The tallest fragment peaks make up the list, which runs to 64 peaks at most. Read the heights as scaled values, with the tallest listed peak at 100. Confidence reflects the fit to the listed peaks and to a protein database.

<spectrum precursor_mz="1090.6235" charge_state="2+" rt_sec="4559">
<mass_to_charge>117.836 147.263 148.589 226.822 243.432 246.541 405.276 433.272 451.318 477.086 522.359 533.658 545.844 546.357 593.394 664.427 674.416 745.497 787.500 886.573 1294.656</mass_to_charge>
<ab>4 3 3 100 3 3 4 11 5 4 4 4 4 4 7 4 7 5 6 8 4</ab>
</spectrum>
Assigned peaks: 451.318 = y1, 522.359 = y2, 593.394 = y3, 664.427 = y4, 433.272 = b1, 546.357 = b2, 674.416 = b3, 787.500 = b4, 886.573 = b5, 405.276 = a1
Matches:
  [TMTpro]-QLQLVSAEDDLAAAK[TMTpro], very strong
Molecular formula: C83[13C]14H164N20[15N]4O31; Calculated monoisotopic mass: 2179.2345 Da; Protein match: Uncharacterized protein (Bd1797, Q6MM47); Protein positions: 239-253; Protein's organism: Bdellovibrio bacteriovorus; Neutral mass: 2179.232 Da; Order not shown by the fragments: S6-L11

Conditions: The biological material was derived from Bdellovibrio bacteriovorus HD100. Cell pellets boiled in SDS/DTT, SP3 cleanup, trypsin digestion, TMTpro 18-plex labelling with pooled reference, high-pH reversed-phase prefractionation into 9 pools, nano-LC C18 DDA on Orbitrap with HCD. Recorded for this sample: strain: HD100 and K-12 MG1655; material: cell pellet; genotype: wild type; medium: Ca/HEPES buffer. Proteins were cut into peptides with trypsin. MS/MS acquired on Orbitrap Fusion Lumos.